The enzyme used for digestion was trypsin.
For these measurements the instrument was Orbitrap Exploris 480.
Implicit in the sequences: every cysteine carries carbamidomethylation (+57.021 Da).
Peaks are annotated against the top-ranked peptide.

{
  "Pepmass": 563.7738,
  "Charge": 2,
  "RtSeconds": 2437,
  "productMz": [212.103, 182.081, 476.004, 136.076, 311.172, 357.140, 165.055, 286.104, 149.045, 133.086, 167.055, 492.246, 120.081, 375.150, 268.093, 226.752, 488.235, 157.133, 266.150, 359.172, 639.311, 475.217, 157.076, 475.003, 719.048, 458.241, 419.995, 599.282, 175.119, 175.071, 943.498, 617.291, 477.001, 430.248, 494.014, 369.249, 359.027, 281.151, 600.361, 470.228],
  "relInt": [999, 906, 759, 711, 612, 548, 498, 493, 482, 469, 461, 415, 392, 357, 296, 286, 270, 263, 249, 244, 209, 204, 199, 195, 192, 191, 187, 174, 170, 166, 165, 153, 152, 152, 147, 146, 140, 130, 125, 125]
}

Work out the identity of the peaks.
F immonium: 120.081
Y immonium: 136.076
a(2)+: 175.071
y(1)+: 182.081
y(2)+: 281.151
b(3)-H2O+: 286.104
internal-PNV: 311.172
b(4)-H2O+: 357.140
internal-FPN: 359.172
b(4)+: 375.150
internal-FPNV: 458.241
b(5)-H2O+: 470.228
y(4)-NH3+: 475.217
b(5)+: 488.235
y(4)+: 492.246
b(6)-H2O+: 617.291
y(5)+: 639.311

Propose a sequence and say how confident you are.
DSTALFPNVY
How sure: 99%

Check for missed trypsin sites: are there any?
None present.

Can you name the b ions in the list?
b4 and b5.

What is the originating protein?
Hyaluronidase (A0A1L8D603, Bothrops atrox), residues 244 to 253.